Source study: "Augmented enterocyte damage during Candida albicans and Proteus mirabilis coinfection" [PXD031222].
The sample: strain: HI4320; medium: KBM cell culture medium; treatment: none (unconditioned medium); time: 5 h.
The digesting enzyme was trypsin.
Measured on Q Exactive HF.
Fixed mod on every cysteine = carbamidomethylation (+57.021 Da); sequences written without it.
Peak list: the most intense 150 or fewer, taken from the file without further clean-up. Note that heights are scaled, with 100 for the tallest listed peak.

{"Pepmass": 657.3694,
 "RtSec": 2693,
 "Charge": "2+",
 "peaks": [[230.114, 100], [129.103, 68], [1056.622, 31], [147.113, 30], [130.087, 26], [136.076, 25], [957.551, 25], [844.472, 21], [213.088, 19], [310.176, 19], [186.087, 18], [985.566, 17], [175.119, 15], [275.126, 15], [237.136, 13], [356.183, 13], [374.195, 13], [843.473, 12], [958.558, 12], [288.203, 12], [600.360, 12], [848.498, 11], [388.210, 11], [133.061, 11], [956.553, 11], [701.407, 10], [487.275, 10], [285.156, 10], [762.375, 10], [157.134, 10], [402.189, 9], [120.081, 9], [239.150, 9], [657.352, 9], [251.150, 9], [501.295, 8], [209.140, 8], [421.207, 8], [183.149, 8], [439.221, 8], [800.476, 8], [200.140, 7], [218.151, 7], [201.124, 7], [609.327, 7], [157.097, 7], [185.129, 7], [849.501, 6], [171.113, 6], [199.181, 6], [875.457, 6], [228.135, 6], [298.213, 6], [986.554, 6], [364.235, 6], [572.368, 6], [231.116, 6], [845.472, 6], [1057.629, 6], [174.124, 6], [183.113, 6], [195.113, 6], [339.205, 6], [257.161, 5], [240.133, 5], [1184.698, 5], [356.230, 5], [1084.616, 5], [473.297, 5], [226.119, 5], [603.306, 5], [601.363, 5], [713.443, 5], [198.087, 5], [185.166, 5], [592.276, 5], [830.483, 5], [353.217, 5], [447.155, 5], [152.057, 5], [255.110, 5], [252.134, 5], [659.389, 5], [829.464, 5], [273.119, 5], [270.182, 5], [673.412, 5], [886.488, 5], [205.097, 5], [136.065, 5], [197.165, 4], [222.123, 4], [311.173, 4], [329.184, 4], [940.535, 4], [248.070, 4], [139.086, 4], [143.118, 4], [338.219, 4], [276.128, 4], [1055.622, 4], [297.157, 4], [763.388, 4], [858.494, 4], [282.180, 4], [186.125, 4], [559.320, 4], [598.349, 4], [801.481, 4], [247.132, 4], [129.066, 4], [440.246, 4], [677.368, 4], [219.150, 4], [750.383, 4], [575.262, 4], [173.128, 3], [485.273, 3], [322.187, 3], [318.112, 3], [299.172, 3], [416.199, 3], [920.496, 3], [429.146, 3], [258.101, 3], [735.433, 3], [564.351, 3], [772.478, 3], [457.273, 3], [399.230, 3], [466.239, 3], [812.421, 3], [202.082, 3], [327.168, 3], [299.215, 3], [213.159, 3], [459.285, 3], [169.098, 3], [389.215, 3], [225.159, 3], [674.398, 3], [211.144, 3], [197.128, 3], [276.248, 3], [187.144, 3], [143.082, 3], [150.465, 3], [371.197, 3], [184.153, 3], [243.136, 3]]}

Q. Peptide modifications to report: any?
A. No, there is none to report.

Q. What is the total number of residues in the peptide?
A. 12 residues in total.

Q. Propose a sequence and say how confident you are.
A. VGQSLLLHHVPN (confident)

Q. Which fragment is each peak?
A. 129.103 (a2), 133.061 (y1), 139.086 (b2-H2O), 157.097 (b2), 213.088 (y2-NH3), 230.114 (y2), 231.116 (y2 iso1), 255.110 (internal GQS-H2O), 257.161 (a3), 273.119 (internal GQS), 285.156 (b3), 311.173 (y3-H2O), 329.184 (y3), 364.235 (internal LLH), 374.195 (internal HHV), 388.210 (internal LHH), 389.215 (internal LHH iso1), 466.239 (y4), 485.273 (b5), 487.275 (internal LHHV), 501.295 (internal LLHH), 598.349 (b6), 603.306 (y5), 829.464 (y7), 830.483 (b8-H2O), 848.498 (b8), 849.501 (b8 iso1), 985.566 (b9), 1084.616 (b10)

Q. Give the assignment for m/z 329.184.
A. You are looking at y3 at m/z 329.184, which corresponds to the last 3 residues (VPN), charge 1+.

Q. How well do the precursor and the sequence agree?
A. Calculated m/z 657.3699 implies an error of -0.7 ppm.

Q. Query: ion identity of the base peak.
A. Ion: y2. m/z: 230.114. Corresponds to the last 2 residues (PN), charge 1+.

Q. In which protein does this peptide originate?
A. Probable cytosol aminopeptidase (pepA, B4F2N1, Proteus mirabilis), residues 56 to 67.